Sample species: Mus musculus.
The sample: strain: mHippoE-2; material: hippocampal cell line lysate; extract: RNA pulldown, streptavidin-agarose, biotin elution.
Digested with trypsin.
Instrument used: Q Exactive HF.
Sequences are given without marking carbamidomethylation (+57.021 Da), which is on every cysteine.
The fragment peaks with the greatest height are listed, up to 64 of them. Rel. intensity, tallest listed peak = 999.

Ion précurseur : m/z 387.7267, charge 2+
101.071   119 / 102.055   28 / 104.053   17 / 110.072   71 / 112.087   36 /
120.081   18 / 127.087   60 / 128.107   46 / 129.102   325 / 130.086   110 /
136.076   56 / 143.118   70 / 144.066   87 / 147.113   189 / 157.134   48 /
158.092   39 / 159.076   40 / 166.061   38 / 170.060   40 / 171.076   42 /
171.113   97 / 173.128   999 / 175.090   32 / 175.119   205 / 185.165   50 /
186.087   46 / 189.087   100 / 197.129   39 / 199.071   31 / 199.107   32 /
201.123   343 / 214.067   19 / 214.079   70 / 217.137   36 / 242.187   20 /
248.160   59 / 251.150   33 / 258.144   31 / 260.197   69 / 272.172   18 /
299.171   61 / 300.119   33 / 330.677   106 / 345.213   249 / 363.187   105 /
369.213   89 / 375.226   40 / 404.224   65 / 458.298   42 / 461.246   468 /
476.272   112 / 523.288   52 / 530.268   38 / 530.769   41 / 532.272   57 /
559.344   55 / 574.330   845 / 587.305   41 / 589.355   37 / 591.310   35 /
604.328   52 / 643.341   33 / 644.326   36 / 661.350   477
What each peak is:
- 173.128: a2
- 574.330: y6
- 461.246: y5
- 201.123: b2
- 175.119: y1
- 171.113: int(IG)
- 143.118: int(IG-CO)
- 404.224: y4
- 159.076: int(SA)
- 158.092: y1-NH3
- 112.087: immonium R-NH3
- 258.144: int(IGS)
Candidates:
* TVIGSAAR, highly likely, 95%
Modified residues: none
Elemental formula: C32H59N11O11
Precursor mass error: -0.9 ppm
Explained intensity: 46%
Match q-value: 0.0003
From protein: Pleckstrin homology-like domain family B member 1 (Phldb1, Q6PDH0)
Observed mass: 773.439 Da
Stretches of unproven order: T1-V2, S5-A7